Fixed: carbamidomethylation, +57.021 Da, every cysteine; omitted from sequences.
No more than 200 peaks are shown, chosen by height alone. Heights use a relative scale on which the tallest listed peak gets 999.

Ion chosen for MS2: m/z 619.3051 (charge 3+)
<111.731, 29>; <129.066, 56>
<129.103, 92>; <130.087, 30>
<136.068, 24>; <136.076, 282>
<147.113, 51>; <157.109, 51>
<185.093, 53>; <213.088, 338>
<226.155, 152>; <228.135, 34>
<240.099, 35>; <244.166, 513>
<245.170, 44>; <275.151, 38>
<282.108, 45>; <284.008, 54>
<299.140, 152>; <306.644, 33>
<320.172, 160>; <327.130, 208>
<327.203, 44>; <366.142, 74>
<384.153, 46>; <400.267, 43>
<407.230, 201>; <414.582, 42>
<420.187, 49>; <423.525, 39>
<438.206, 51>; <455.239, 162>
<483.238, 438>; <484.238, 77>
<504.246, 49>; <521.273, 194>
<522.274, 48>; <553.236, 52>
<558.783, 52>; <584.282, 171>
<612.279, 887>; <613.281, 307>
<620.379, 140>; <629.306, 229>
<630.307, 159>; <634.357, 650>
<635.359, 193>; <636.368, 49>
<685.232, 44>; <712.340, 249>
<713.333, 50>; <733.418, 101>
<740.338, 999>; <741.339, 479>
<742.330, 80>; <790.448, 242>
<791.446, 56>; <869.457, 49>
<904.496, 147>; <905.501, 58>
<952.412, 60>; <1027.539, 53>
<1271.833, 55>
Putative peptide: RYYEQPDNGVLNYPK (very strong)
Monoisotopic mass: 1854.8901 Da | Error: +1.8 ppm | Organism: Homo sapiens | Residues the ladder does not order: R1-Y2, P6-D7, G9-V10
Identified fragments: y1 at 147.113; y2 at 244.166; y3 at 407.230; y4 at 521.273; y5 at 634.357; y7 at 790.448; y8 at 904.496; y10²⁺ at 558.783; b2 at 320.172; b3 at 483.238; b4 at 612.279; b4²⁺ at 306.644; b5 at 740.338; b7 at 952.412; y1-H2O at 129.103; y1-NH3 at 130.087; y2-H2O at 226.155; y4-NH3 at 504.246; b9-H2O²⁺ at 553.236; a3 at 455.239; a4 at 584.282; a5 at 712.340; int PD-CO at 185.093; int PD at 213.088; int LN at 228.135; int PDN at 327.130; int VLN at 327.203; int PDNG at 384.153; immonium Y at 136.076; y2+i at 245.170; b3+i at 484.238; y4+i at 522.274; b4+i at 613.281; y5+i at 635.359; y5+2i at 636.368; b5+i at 741.339; y7+i at 791.446; y8+i at 905.501

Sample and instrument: Organism of origin: Homo sapiens. MS2 fragmentation method: HCD.